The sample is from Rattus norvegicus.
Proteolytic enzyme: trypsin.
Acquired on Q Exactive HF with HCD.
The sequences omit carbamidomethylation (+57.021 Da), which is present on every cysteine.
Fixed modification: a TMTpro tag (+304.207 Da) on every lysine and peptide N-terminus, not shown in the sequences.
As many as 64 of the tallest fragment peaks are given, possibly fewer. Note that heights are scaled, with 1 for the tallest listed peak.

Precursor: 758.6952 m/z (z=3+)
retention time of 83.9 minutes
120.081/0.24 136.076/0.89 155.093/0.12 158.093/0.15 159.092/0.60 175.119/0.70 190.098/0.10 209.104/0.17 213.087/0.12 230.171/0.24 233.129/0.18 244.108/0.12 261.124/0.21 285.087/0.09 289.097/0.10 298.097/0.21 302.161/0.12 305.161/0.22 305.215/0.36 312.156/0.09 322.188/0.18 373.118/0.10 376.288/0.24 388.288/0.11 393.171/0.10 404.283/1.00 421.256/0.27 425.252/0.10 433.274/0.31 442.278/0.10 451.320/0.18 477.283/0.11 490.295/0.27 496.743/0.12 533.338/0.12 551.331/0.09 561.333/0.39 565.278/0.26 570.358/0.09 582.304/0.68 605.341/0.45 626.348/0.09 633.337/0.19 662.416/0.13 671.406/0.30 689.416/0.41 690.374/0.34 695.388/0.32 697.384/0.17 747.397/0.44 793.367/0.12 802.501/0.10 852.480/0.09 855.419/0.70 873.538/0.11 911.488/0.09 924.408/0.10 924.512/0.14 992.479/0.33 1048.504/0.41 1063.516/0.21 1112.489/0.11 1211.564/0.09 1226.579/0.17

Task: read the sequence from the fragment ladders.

The precursor is at m/z 758.6952, its charge is 3+, and its neutral mass is 2273.064 Da.

Starting from water plus a proton (19.018), the y series reads from the C-terminus:
y1 175.119: +156.101 = R
y2 322.188: +147.069 = F
y4 582.304: +260.116 = a mass that would fit L/I + M(+15.99), or P + Y
y5 695.388: +113.084 = L/I
y6 855.419: +160.031 = C(+57.02)
y7 992.479: +137.060 = H
y8 1063.516: +71.037 = A
y9 1226.579: +163.063 = Y
Gap from the last y ion to MH+: 1047.49 = a gap, left open

b ions in order from the N-terminus, measured from a proton (1.007):
b1 433.274: +432.267 = Q with the terminal +304.21
b2 490.295: +57.021 = G
b3 561.333: +71.038 = A
b4 690.374: +129.041 = E
b5 747.397: +57.023 = G
b7 1048.504: +301.107 = a mass that would fit D + W
b8 1211.564: +163.060 = Y

Result: QGAEG<gap 301.107>YAHCL<gap 260.116>FR, incomplete where a mass is shown. I and L are not distinguished.

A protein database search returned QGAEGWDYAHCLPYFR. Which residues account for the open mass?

301.107: WD, 301.106 by calculation
260.116: PY, 260.116 by calculation
Whole peptide: calculated 2273.065 Da, measured 2273.064.

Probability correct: 99%
Matched peaks:
- imm F, 120.081
- imm Y, 136.076
- y1-NH3, 158.093
- imm W, 159.092
- y1, 175.119
- internal-AH, 209.104
- internal-PY-CO, 233.129
- internal-GW, 244.108
- internal-PY, 261.124
- internal-HC, 298.097
- y2-NH3, 305.161
- tag ion, 305.215
- y2, 322.188
- b1, 433.274
- b2, 490.295
- y7(2+), 496.743
- a3, 533.338
- b3, 561.333
- y4-NH3, 565.278
- y4, 582.304
- b4, 690.374
- y5, 695.388
- b5, 747.397
- y6, 855.419
- y7, 992.479
- b7, 1048.504
- y8, 1063.516
- b8, 1211.564
- y9, 1226.579